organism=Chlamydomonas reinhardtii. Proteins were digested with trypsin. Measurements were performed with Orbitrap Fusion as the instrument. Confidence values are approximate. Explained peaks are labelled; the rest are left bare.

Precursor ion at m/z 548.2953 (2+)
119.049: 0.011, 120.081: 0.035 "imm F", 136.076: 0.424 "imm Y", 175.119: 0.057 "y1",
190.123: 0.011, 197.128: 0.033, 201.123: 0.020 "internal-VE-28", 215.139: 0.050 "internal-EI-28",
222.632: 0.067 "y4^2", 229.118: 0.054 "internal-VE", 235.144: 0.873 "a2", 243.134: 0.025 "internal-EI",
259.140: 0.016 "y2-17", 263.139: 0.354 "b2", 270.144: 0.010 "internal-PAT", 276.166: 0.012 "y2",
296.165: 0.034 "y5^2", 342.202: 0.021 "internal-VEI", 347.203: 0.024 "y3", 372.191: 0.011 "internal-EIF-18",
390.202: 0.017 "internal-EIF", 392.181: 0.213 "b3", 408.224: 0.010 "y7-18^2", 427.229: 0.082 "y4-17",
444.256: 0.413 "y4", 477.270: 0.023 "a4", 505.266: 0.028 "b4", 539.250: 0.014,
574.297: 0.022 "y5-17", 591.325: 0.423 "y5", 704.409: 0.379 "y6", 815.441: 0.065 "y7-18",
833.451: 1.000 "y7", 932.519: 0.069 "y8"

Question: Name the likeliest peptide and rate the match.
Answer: YVEIFPATR, 0.99

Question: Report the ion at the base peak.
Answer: m/z 833.451 represents y7, namely the last 7 residues (EIFPATR), charge 1+.

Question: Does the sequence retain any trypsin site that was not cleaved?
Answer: None present.

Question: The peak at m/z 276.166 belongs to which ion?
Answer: That's y2 at m/z 276.166, in other words the last 2 residues (TR), charge 1+.

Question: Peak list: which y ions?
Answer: y1, y2, y3, y4, y5, y6, y7 and y8.